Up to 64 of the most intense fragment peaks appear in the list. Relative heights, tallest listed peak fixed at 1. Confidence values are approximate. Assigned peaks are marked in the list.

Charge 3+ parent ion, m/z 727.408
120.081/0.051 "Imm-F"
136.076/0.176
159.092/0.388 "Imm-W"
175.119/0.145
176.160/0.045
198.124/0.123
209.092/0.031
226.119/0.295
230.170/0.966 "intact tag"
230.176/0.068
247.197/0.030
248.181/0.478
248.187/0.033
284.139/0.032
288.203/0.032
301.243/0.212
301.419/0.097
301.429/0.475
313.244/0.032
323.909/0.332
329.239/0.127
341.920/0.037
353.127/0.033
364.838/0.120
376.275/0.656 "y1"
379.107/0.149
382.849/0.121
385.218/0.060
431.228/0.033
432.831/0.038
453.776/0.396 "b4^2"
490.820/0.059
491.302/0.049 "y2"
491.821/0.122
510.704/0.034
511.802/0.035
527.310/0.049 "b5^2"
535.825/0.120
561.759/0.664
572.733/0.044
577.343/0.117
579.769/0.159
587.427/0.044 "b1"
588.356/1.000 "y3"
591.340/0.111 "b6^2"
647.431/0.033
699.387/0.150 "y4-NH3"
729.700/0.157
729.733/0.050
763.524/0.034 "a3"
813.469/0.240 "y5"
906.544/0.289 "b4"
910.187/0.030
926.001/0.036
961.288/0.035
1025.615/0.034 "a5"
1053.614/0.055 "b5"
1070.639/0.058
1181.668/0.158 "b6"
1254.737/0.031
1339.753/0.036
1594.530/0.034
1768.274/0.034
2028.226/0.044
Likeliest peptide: (tmt)-K(tmt)GFDFQWPQPDK(tmt) (near certain)
Cleavages seen: 8 of 11; Source protein: Regulator of nonsense transcripts 1 (Upf1, Q9EPU0); Organism: Mus musculus; Measured neutral mass: 2179.202 Da; Residues whose order the peaks leave open: G2-D4, P8-Q9

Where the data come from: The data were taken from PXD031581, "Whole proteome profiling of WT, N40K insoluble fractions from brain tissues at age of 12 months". Sample source (organism): Mus musculus. Conditions of this sample: run type: fraction series; material: hippocampus; time: 12 months of age; extract: RIPA-insoluble fraction (8 M urea, 2% SDS); tmt mix: wild type and N40K transgenic; fraction: 29. The sample was digested using trypsin. The instrument was Q Exactive HF, and the fragmentation method was HCD.